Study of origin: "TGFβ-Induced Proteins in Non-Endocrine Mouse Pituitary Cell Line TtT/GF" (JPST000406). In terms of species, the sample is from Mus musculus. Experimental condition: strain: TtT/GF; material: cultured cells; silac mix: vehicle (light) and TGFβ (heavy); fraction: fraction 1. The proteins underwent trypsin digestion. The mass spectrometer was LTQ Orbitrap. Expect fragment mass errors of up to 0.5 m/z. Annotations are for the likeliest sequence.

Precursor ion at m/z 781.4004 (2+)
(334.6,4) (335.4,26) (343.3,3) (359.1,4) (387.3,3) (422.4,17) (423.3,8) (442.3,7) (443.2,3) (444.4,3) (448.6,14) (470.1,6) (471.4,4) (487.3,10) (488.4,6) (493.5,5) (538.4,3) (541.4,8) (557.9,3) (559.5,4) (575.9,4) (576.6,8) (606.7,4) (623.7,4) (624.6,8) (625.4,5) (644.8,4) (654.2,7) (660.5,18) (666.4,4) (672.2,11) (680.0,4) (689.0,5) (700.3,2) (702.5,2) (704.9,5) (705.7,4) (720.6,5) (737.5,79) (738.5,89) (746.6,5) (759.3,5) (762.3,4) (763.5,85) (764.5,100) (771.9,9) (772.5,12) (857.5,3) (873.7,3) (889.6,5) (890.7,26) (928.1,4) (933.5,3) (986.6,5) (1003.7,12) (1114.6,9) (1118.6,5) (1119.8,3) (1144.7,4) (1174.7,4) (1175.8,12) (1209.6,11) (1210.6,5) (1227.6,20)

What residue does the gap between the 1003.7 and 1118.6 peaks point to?
The gap is 114.9, which matches aspartate (D), residue mass 115.0.

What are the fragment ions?
* 335.4 = y3
* 387.3 = b4
* 444.4 = b5
* 448.6 = y4
* 541.4 = b6-H2O
* 576.6 = y5
* 672.2 = b7
* 705.7 = y6
* 772.5 = p-H2O(2+)
* 857.5 = b9
* 890.7 = y8
* 1003.7 = y9
* 1114.6 = b11
* 1118.6 = y10
* 1119.8 = y10+i
* 1175.8 = y11
* 1209.6 = b12-H2O
* 1227.6 = b12

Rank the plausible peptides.
TGDLGDINAEQLPGR(+6)
Match probability: 99%
Other possibilities: none close